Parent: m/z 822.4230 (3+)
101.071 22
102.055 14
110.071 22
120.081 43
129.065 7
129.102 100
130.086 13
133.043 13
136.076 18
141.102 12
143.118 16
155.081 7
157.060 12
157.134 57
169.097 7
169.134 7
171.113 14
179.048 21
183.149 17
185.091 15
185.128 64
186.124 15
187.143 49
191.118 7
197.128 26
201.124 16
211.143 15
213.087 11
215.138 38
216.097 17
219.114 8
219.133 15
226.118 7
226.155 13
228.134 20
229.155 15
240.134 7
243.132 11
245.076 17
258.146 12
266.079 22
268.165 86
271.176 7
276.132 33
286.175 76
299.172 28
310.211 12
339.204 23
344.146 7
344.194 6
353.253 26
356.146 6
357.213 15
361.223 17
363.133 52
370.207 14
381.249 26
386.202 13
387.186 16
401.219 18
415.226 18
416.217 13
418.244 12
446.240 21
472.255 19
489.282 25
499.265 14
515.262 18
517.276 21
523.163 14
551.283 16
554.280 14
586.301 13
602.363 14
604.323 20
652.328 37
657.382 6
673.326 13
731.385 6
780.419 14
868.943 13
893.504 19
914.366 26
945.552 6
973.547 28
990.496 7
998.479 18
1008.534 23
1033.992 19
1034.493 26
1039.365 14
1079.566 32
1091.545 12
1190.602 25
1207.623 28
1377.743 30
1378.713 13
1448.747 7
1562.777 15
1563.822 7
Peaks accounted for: 101.071 imm. Q; 102.055 imm. E; 120.081 imm. F; 129.102 y1-H2O; 130.086 y1-NH3; 157.134 a2; 185.128 b2; 216.097 internal AGS; 258.146 y2-H2O; 268.165 b3-H2O; 286.175 b3; 299.172 internal GIQ; 357.213 internal DLK; 370.207 internal AGIQ; 381.249 b4-H2O; 386.202 y3-H2O; 387.186 y3-NH3; 551.283 y4; 604.323 y10^2; 652.328 y5; 780.419 y6; 868.943 y17^2; 893.504 y7; 998.479 y20^2; 1008.534 y8; 1033.992 y21^2; 1034.493 y21^2 isotope; 1079.566 y9; 1190.602 y10-NH3; 1207.623 y10; 1377.743 y12; 1448.747 y13
Sequence: ALTIAGSDSSGGAGIQADLKTFQEK
Match confidence: 99%
Next best: none found
Mods: none; Elemental formula: C105H173N29O39; Precursor error: +1.1 ppm; Cleavages seen: 14 of 24; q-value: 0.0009; Protein: Pyridoxine kinase (pdxK, P39610); Taxon: Bacillus subtilis; Order taken from the database: A1-L2, G6-D8, S9-G12, G14-I15, F22-K25

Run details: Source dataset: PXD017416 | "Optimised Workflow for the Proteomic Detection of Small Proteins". Taxonomy: Bacillus subtilis subsp. subtilis str. 168. Recorded for this sample: strain: 168 trp+; material: cells (intracellular proteins); extract: Lys-C digest; method: Q Exactive, HCD. Fragmentation was done with HCD.